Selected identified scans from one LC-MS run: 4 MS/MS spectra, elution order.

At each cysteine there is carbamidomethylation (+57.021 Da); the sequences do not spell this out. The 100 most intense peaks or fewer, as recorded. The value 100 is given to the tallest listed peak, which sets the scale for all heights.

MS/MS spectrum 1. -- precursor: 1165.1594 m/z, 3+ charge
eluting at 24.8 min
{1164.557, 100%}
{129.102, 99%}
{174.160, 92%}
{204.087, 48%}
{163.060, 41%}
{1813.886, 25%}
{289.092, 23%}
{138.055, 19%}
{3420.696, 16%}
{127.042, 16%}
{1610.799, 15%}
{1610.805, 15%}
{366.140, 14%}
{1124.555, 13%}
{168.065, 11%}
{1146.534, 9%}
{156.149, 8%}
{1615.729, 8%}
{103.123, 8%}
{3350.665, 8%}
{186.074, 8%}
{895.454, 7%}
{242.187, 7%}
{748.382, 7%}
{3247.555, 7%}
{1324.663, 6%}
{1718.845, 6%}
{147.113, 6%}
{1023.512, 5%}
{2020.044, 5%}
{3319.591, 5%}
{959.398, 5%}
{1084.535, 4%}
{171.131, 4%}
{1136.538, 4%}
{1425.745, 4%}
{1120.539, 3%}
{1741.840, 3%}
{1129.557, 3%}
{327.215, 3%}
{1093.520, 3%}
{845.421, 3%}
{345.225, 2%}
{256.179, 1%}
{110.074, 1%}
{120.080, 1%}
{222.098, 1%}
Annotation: 147.113 y1 | 748.382 y7 | 895.454 y8 | 1023.512 y9 | 1124.555 y10 | 1324.663 y12 | 1425.745 y13 | 1136.538 b11 | 129.102 y1-H2O | 845.421 b8-H2O | 138.055 HexNAc fragment | 168.065 HexNAc-2H2O | 186.074 HexNAc-H2O | 204.087 HexNAc | 366.140 HexHexNAc | 1610.805 Y0 | 1813.886 Y1 | 120.080 imm F
Peptide candidates:
1. NATSLTQFSADSLQK plus an N-glycan near 1882 Da; its composition is open, taking the precursor as the M+1 isotope peak (high, 90%)

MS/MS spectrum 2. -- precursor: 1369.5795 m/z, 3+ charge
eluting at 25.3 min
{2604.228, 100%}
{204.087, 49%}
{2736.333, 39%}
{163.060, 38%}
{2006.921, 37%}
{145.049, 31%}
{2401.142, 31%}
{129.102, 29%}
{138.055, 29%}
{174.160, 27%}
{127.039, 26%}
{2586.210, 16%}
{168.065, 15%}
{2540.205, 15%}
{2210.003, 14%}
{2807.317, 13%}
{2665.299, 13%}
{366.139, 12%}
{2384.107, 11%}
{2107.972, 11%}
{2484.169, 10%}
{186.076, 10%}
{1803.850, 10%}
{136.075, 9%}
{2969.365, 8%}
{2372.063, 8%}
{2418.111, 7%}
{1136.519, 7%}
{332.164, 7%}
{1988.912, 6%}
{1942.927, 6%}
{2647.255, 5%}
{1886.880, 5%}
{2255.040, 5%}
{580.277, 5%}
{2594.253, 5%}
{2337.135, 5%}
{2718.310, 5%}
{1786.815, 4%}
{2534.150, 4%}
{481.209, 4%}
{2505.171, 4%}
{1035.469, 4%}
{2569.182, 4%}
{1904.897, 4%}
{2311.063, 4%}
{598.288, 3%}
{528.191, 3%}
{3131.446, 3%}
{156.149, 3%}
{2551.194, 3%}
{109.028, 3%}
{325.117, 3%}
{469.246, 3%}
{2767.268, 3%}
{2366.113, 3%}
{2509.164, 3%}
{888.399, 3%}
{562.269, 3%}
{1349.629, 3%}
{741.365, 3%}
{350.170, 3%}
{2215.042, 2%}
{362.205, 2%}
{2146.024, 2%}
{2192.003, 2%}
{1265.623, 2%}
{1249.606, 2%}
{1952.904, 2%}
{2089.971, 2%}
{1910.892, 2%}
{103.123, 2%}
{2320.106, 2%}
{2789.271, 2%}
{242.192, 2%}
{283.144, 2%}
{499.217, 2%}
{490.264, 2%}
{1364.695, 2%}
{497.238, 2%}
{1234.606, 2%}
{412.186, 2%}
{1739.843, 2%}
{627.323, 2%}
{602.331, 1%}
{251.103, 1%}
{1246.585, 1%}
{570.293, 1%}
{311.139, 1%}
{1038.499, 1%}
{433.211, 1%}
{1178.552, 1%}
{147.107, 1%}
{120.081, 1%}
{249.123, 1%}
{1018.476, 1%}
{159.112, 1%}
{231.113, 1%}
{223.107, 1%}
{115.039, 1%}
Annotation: 362.205 y4 | 490.264 y5 | 627.323 y6 | 741.365 y7 | 888.399 y8 | 1035.469 y9 | 1136.519 y10 | 1249.606 y11 | 1803.850 y17 | 1904.897 y18 | 2215.042 y20 | 350.170 b3 | 497.238 b4 | 598.288 b5 | 1038.499 b10 | 1265.623 b12 | 2255.040 b21 | 129.102 y1-H2O | 1739.843 y17-CH4SO | 1786.815 y17-NH3 | 1886.880 y18-H2O | 332.164 b3-H2O | 580.277 b5-H2O | 1349.629 b13-NH3 | 2089.971 b20-CH4SO | 469.246 a4 | 570.293 a5 | 138.055 HexNAc fragment | 168.065 HexNAc-2H2O | 186.076 HexNAc-H2O | 204.087 HexNAc | 366.139 HexHexNAc | 528.191 Hex2HexNAc | 2401.142 Y0 | 2604.228 Y1 | 2807.317 Y2 | 2969.365 Y3 | 223.107 int SY-CO | 231.113 int FT-H2O | 249.123 int FT | 251.103 int SY | 283.144 int YF-CO | 311.139 int YF | 412.186 int YFT | 499.217 int SYFT | 120.081 imm F | 136.075 imm Y
Peptide candidates:
1. VSYFTPGSAQNLTFM[Oxidation]NHQGGTK with an N-glycan of about 1705 Da, composition not settled, taking the precursor as the M+1 isotope peak (high, 90%)

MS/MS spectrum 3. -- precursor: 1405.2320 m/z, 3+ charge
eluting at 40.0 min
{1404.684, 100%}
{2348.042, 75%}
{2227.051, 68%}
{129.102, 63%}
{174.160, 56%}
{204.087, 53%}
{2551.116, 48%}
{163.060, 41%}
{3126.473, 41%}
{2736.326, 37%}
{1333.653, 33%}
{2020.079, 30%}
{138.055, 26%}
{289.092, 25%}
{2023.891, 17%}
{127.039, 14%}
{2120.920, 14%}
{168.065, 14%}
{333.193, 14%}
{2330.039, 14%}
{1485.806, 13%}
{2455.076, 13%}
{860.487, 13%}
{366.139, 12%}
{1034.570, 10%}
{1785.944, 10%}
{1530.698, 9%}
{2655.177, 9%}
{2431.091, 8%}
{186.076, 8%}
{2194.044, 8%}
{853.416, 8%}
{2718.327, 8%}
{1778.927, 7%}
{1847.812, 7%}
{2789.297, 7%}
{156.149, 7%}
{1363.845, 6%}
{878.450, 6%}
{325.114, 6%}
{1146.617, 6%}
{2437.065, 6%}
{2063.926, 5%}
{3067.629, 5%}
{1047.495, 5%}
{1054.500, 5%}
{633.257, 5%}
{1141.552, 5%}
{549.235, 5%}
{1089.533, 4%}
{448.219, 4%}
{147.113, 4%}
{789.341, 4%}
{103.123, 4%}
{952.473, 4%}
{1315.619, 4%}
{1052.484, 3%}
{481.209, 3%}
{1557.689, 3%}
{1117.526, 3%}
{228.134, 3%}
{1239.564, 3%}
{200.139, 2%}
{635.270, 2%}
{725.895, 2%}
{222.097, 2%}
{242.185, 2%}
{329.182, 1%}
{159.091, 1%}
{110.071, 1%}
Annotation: 147.113 y1 | 333.193 y2 | 448.219 y3 | 853.416 y6 | 952.473 y7 | 1089.533 y8 | 2120.920 y17 | 228.134 b2 | 329.182 b3 | 129.102 y1-H2O | 200.139 a2 | 138.055 HexNAc fragment | 168.065 HexNAc-2H2O | 186.076 HexNAc-H2O | 204.087 HexNAc | 366.139 HexHexNAc | 2348.042 Y0 | 2551.116 Y1 | 110.071 imm H | 159.091 imm W
Peptide candidates:
1. N[Glycan:HexNAc2Hex9]LTATSYDDDYHVYEIDWK at M+1 (high, 90%)
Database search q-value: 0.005

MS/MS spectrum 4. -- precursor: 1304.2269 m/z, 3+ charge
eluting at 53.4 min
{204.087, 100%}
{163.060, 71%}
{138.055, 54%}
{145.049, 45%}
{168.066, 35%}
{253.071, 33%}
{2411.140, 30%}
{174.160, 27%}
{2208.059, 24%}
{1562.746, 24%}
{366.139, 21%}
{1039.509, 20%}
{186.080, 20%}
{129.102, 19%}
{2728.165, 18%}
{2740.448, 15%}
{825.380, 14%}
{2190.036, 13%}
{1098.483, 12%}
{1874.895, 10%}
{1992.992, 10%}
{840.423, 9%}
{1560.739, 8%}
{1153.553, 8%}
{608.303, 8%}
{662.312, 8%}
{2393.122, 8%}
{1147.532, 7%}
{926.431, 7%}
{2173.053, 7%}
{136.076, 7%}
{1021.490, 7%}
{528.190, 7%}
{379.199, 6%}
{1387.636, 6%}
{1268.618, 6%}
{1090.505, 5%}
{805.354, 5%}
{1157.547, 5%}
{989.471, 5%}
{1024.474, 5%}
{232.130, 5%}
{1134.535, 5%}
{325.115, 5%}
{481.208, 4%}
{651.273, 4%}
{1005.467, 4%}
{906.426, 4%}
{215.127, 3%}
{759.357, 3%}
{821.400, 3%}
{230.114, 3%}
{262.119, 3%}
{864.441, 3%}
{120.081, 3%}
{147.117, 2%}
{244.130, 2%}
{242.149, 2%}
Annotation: 232.130 y2 | 379.199 y3 | 608.303 y5 | 821.400 y7 | 662.312 b6 | 825.380 b7 | 926.431 b8 | 1039.509 b9 | 1153.553 b10 | 1387.636 b12 | 864.441 y15-H2O^2 | 1021.490 b9-H2O | 906.426 b16-H2O^2 | 138.055 HexNAc fragment | 168.066 HexNAc-2H2O | 204.087 HexNAc | 366.139 HexHexNAc | 528.190 Hex2HexNAc | 2208.059 Y0 | 2411.140 Y1 | 230.114 int TQ | 244.130 int DK | 262.119 int FN | 120.081 imm F | 136.076 imm Y
Peptide candidates:
1. SPYDKAYTINSFN[Glycan:HexNAc2Hex8]VTQFNV (high, 90%)
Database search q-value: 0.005

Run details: The digesting enzyme was trypsin.